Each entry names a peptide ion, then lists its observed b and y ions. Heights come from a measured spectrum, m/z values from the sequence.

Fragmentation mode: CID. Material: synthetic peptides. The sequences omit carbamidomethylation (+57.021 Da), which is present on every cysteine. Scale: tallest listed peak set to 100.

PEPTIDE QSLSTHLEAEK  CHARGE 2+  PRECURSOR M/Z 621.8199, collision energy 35
216.098 (12.57) <b2>
276.155 (8.39) <y2>
295.163 (2.11) <y5 2+>
329.182 (21.01) <b3>
347.193 (27.66) <y3>
384.206 (4.67) <b7 2+>
414.217 (10.28) <y7 2+>
416.214 (8.15) <b4>
448.727 (4.90) <b8 2+>
476.235 (36.23) <y4>
484.246 (11.82) <b9 2+>
514.275 (49.83) <y9 2+>
517.262 (2.83) <b5>
548.767 (15.17) <b10 2+>
557.791 (35.91) <y10 2+>
589.319 (100.00) <y5>
654.321 (8.67) <b6>
726.378 (33.06) <y6>
767.405 (8.25) <b7>
827.426 (36.96) <y7>
896.447 (19.27) <b8>
914.458 (48.56) <y8>
967.484 (18.37) <b9>
1027.542 (42.92) <y9>
1096.527 (56.69) <b10>
1114.574 (22.89) <y10>

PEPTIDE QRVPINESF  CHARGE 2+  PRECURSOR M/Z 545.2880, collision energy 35
166.086 (12.78) <y1>
241.148 (0.22) <b4 2+>
253.118 (29.83) <y2>
285.167 (10.49) <b2>
297.690 (0.38) <b5 2+>
354.711 (3.54) <b6 2+>
382.161 (5.50) <y3>
384.235 (36.08) <b3>
419.233 (29.96) <b7 2+>
462.749 (100.00) <b8 2+>
481.259 (1.54) <y8 2+>
481.288 (1.54) <b4>
496.204 (16.77) <y4>
594.372 (26.51) <b5>
609.288 (0.94) <y5>
706.341 (37.08) <y6>
708.415 (16.05) <b6>
805.409 (12.13) <y7>
837.458 (41.48) <b7>
924.490 (19.84) <b8>
961.510 (0.53) <y8>

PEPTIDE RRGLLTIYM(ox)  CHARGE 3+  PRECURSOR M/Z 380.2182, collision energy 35
166.053 (14.40) <y1>
185.619 (0.01) <b3 2+>
242.161 (0.01) <b4 2+>
298.703 (0.29) <b5 2+>
313.210 (0.06) <b2>
329.117 (9.52) <y2>
349.227 (0.93) <b6 2+>
405.769 (21.61) <b7 2+>
442.201 (0.19) <y3>
483.315 (0.01) <b4>
487.301 (100.00) <b8 2+>
491.773 (0.01) <y8 2+>
543.248 (0.08) <y4>
596.399 (0.01) <b5>
769.416 (0.01) <y6>
810.531 (0.02) <b7>

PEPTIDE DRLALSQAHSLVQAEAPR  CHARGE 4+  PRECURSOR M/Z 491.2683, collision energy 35
136.571 (0.04) <b2 2+>
136.589 (0.04) <y2 2+>
172.108 (0.37) <y3 2+>
175.119 (1.85) <y1>
236.629 (1.22) <y4 2+>
272.135 (15.53) <b2>
272.148 (15.53) <y5 2+>
272.172 (15.53) <y2>
285.174 (0.30) <b5 2+>
328.690 (1.50) <b6 2+>
336.177 (11.49) <y6 2+>
343.209 (22.39) <y3>
360.525 (0.27) <b10 3+>
369.868 (0.59) <y10 3+>
385.219 (0.38) <b3>
385.711 (0.85) <y7 2+>
392.719 (0.99) <b7 2+>
393.547 (0.69) <y11 3+>
398.219 (2.15) <b11 3+>
428.238 (1.32) <b8 2+>
431.242 (16.76) <b12 3+>
436.234 (0.71) <y12 3+>
442.253 (1.40) <y8 2+>
456.257 (1.72) <b4>
465.244 (3.56) <y13 3+>
472.251 (29.86) <y4>
485.769 (1.79) <y9 2+>
496.767 (0.38) <b9 2+>
497.607 (7.91) <b14 3+>
540.622 (18.96) <b15 3+>
543.289 (49.80) <y5>
554.299 (0.54) <y10 2+>
564.313 (5.18) <y16 3+>
569.341 (1.78) <b5>
589.817 (0.88) <y11 2+>
596.825 (43.12) <b11 2+>
616.346 (0.81) <y17 3+>
646.359 (100.00) <b12 2+>
653.847 (1.48) <y12 2+>
656.373 (2.35) <b6>
671.347 (3.38) <y6>
697.363 (0.70) <y13 2+>
710.389 (53.81) <b13 2+>
745.907 (16.64) <b14 2+>
770.416 (0.23) <y7>
784.431 (0.38) <b7>
789.423 (0.06) <y15 2+>
855.468 (0.18) <b8>
883.500 (0.03) <y8>
992.527 (0.03) <b9>
1178.628 (0.03) <y11>
1291.712 (0.04) <b12>

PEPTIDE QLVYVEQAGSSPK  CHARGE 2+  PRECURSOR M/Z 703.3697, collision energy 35
242.150 (10.53) <b2>
244.166 (11.25) <y2>
331.198 (17.96) <y3>
337.677 (1.02) <y7 2+>
341.218 (26.46) <b3>
402.198 (0.75) <y8 2+>
418.230 (5.83) <y4>
451.733 (1.72) <y9 2+>
475.251 (25.98) <y5>
504.282 (9.49) <b4>
533.264 (31.30) <y10 2+>
546.288 (20.84) <y6>
582.798 (15.05) <y11 2+>
603.350 (14.09) <b5>
639.340 (0.89) <y12 2+>
674.347 (31.54) <y7>
732.393 (4.47) <b6>
803.389 (100.00) <y8>
860.451 (4.45) <b7>
902.458 (59.03) <y9>
931.488 (6.10) <b8>
988.510 (5.82) <b9>
1065.521 (83.45) <y10>
1075.542 (10.80) <b10>
1162.574 (7.09) <b11>
1164.589 (36.08) <y11>
1259.627 (0.64) <b12>
1277.674 (1.31) <y12>

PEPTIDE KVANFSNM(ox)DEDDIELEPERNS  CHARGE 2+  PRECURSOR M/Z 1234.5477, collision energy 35
376.194 (4.21) <y3>
413.251 (1.09) <b4>
505.237 (1.29) <y4>
560.319 (3.78) <b5>
601.288 (0.45) <y10 2+>
602.289 (100.00) <y5>
634.267 (0.47) <b11 2+>
647.351 (3.08) <b6>
723.323 (0.43) <y12 2+>
731.332 (30.71) <y6>
748.322 (0.29) <b13 2+>
761.394 (4.89) <b7>
844.416 (41.85) <y7>
854.354 (0.78) <y14 2+>
869.385 (4.07) <b15 2+>
908.429 (3.12) <b8>
911.376 (0.59) <y15 2+>
933.907 (0.62) <b16 2+>
954.892 (0.76) <y16 2+>
973.458 (38.79) <y8>
982.433 (5.18) <b17 2+>
1023.456 (30.71) <b9>
1028.426 (0.99) <y17 2+>
1046.954 (0.47) <b18 2+>
1085.448 (1.50) <y18 2+>
1086.543 (78.61) <y9>
1120.966 (2.63) <y19 2+>
1125.005 (8.25) <b19 2+>
1152.499 (7.35) <b10>
1170.500 (6.61) <y20 2+>
1182.026 (21.37) <b20 2+>
1201.570 (62.11) <y10>
1267.526 (26.27) <b11>
1316.596 (16.63) <y11>
1382.553 (36.67) <b12>
1445.639 (49.05) <y12>
1495.637 (10.17) <b13>
1560.666 (21.75) <y13>
1624.680 (12.72) <b14>
1707.701 (6.69) <y14>
1737.764 (13.11) <b15>
1821.744 (9.38) <y15>
1866.806 (36.04) <b16>
1908.776 (13.07) <y16>
1963.859 (0.33) <b17>

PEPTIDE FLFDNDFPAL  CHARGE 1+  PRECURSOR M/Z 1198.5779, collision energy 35
408.228 (3.66) <b3>
447.260 (15.22) <y4>
523.255 (11.19) <b4>
562.287 (0.88) <y5>
637.298 (14.43) <b5>
676.330 (4.28) <y6>
752.325 (23.38) <b6>
791.357 (5.87) <y7>
899.393 (100.00) <b7>
938.425 (13.79) <y8>
996.446 (6.37) <b8>
1051.510 (2.79) <y9>
1067.483 (81.84) <b9>

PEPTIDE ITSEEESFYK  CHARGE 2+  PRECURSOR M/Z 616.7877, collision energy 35
215.139 (17.32) <b2>
302.171 (0.42) <b3>
310.176 (5.76) <y2>
401.685 (0.05) <y6 2+>
431.214 (3.05) <b4>
457.245 (5.23) <y3>
509.722 (5.58) <y8 2+>
544.277 (9.92) <y4>
560.246 (8.83) <y9 2+>
560.256 (8.83) <b5>
673.319 (9.78) <y5>
689.299 (3.10) <b6>
776.331 (1.51) <b7>
802.362 (13.77) <y6>
923.399 (2.36) <b8>
931.404 (9.33) <y7>
1018.436 (100.00) <y8>
1086.463 (4.75) <b9>
1119.484 (14.29) <y9>

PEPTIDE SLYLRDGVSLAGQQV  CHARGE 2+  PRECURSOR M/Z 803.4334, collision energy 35
246.145 (6.18) <y2>
364.187 (3.10) <b3>
374.203 (2.10) <y3>
403.214 (1.34) <b7 2+>
431.225 (15.53) <y4>
477.271 (1.51) <b4>
496.264 (0.10) <b9 2+>
502.262 (27.34) <y5>
552.806 (0.74) <b10 2+>
565.302 (0.58) <y11 2+>
588.325 (4.26) <b11 2+>
615.346 (12.61) <y6>
621.844 (6.52) <y12 2+>
633.372 (16.03) <b5>
680.865 (10.58) <b13 2+>
702.378 (60.45) <y7>
703.375 (35.21) <y13 2+>
744.894 (100.00) <b14 2+>
748.399 (11.61) <b6>
759.917 (0.84) <y14 2+>
805.420 (0.07) <b7>
858.468 (6.95) <y9>
904.489 (91.65) <b8>
973.495 (12.52) <y10>
991.521 (19.63) <b9>
1104.605 (62.30) <b10>
1129.596 (11.89) <y11>
1175.642 (74.80) <b11>
1232.663 (8.42) <b12>
1242.680 (7.32) <y12>
1360.722 (29.98) <b13>
1405.743 (1.53) <y13>
1488.781 (0.28) <b14>

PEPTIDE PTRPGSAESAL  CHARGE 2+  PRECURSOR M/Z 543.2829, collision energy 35
199.108 (2.56) <b2>
203.139 (2.79) <y2>
255.145 (0.19) <b5 2+>
290.171 (2.99) <y3>
298.661 (0.93) <b6 2+>
334.180 (2.22) <b7 2+>
355.209 (18.70) <b3>
398.701 (19.04) <b8 2+>
419.214 (2.54) <y4>
442.217 (32.08) <b9 2+>
444.233 (5.05) <y9 2+>
452.262 (0.62) <b4>
477.736 (100.00) <b10 2+>
490.251 (2.05) <y5>
509.283 (2.28) <b5>
596.315 (2.27) <b6>
667.352 (5.69) <b7>
731.357 (18.49) <y8>
796.395 (20.87) <b8>
883.427 (10.97) <b9>
887.458 (4.94) <y9>
954.464 (8.42) <b10>
988.506 (2.41) <y10>

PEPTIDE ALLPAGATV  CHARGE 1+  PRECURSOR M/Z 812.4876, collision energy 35
290.171 (0.73) <y3>
298.213 (0.65) <b3>
347.193 (0.09) <y4>
395.265 (0.77) <b4>
418.230 (0.41) <y5>
466.302 (3.86) <b5>
515.282 (100.00) <y6>
523.324 (8.92) <b6>
594.361 (51.86) <b7>
628.366 (19.37) <y7>
695.409 (39.26) <b8>
741.451 (0.55) <y8>

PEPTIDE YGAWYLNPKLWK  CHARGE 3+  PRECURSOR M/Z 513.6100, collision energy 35
147.113 (0.41) <y1>
167.100 (0.05) <y2 2+>
221.092 (37.13) <b2>
287.689 (0.12) <y4 2+>
292.129 (18.47) <b3>
333.192 (2.09) <y2>
336.216 (3.89) <y5 2+>
393.237 (13.68) <y6 2+>
446.276 (3.81) <y3>
449.779 (37.33) <y7 2+>
478.208 (11.02) <b4>
547.277 (0.20) <b9 2+>
574.371 (1.24) <y4>
624.350 (88.62) <y9 2+>
641.272 (6.58) <b5>
659.869 (89.36) <y10 2+>
671.424 (10.28) <y5>
688.380 (100.00) <y11 2+>
754.356 (2.85) <b6>
785.467 (6.79) <y6>
868.399 (0.56) <b7>
898.551 (5.02) <y7>
965.452 (0.08) <b8>
1061.614 (2.11) <y8>
1093.547 (0.10) <b9>
1206.631 (0.15) <b10>
1247.693 (0.12) <y9>

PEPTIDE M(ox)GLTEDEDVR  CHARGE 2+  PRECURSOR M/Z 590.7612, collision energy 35
175.119 (1.89) <y1>
205.064 (10.71) <b2>
274.187 (38.40) <y2>
318.148 (32.81) <b3>
381.667 (0.16) <y6 2+>
389.214 (4.41) <y3>
419.196 (7.24) <b4>
432.191 (1.31) <y7 2+>
488.733 (2.37) <y8 2+>
518.257 (9.13) <y4>
548.238 (5.16) <b5>
633.284 (20.92) <y5>
663.265 (4.93) <b6>
762.326 (28.25) <y6>
792.308 (1.60) <b7>
863.374 (100.00) <y7>
907.335 (33.40) <b8>
976.458 (5.78) <y8>
1006.403 (3.45) <b9>
1033.480 (3.99) <y9>